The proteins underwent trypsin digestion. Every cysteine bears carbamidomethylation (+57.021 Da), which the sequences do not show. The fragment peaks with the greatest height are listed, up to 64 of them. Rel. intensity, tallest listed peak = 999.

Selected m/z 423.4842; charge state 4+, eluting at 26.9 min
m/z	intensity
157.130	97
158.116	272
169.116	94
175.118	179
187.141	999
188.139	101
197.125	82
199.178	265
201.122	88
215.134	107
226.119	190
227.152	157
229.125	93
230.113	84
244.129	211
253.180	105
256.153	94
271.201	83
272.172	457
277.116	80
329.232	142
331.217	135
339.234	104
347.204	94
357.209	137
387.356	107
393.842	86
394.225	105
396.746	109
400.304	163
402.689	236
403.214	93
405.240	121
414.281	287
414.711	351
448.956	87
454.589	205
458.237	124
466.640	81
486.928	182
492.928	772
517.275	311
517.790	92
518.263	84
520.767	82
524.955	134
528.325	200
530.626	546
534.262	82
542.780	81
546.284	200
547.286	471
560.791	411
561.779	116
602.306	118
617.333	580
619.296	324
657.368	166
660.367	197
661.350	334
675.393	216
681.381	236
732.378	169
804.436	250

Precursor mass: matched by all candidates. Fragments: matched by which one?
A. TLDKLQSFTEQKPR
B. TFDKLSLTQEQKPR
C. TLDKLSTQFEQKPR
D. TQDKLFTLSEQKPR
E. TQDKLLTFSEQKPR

The answer is TLDKLSTQFEQKPR, option C. In terms of matched b and y ions, the counts are 10 for A, 5 for B, 12 for C, 6 for D and 6 for E.

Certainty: 99%
Peak labels: y1 (175.118), y2 (272.172), y4 (528.325), y5 (657.368), y6 (804.436), y8++ (517.275), y9++ (560.791), y10++ (617.333), y11++ (681.381), y11+++ (454.589), y12+++ (492.928), y13+++ (530.626), y4-NH3++ (256.153), y7-NH3++ (458.237), int. LS (201.122), int. TQ (230.113), int. DK (244.129), int. FE (277.116)